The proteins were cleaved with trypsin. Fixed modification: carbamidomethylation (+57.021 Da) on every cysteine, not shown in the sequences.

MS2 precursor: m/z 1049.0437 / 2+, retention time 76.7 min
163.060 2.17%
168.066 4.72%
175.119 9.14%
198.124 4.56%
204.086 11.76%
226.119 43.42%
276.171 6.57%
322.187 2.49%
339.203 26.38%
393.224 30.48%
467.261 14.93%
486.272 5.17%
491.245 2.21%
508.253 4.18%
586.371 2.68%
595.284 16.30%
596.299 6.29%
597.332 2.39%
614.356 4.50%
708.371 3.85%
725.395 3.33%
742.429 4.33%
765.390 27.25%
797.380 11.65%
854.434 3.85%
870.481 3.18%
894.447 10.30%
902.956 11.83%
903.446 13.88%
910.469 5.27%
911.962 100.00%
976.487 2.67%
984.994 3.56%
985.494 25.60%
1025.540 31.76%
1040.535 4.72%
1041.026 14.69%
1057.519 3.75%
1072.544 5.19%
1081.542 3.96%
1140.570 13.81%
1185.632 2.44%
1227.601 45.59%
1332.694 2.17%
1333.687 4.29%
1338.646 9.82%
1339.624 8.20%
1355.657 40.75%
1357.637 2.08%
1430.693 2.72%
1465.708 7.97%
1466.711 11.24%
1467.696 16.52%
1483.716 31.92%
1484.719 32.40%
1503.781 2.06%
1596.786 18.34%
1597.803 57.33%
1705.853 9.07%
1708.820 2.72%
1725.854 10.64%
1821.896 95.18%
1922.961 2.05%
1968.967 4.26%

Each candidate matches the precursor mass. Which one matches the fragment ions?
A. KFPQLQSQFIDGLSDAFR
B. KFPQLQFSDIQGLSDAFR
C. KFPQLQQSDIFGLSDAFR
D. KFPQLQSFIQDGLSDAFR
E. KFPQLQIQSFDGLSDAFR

Answer: C

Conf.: 99%
What each peak is: 175.119 y1; 198.124 internal PQ-CO; 226.119 internal PQ; 276.171 b2; 322.187 y2; 339.203 internal PQL; 393.224 y3; 467.261 internal PQLQ; 486.272 internal FPQL; 508.253 y4; 595.284 y5; 597.332 b5-NH3; 708.371 y6; 725.395 b6-NH3; 742.429 b6; 765.390 y7; 870.481 b7; 894.447 y8-H2O; 902.956 y16-NH3++; 976.487 y17-NH3++; 984.994 y17++; 1025.540 y9; 1040.535 precursor-NH3++; 1072.544 b9; 1140.570 y10; 1185.632 b10; 1227.601 y11; 1332.694 b11; 1338.646 y12-NH3; 1355.657 y12; 1465.708 y13-H2O; 1466.711 y13-H2O isotope; 1483.716 y13; 1484.719 y13 isotope; 1596.786 y14; 1821.896 y16; 1922.961 b17; 1968.967 y17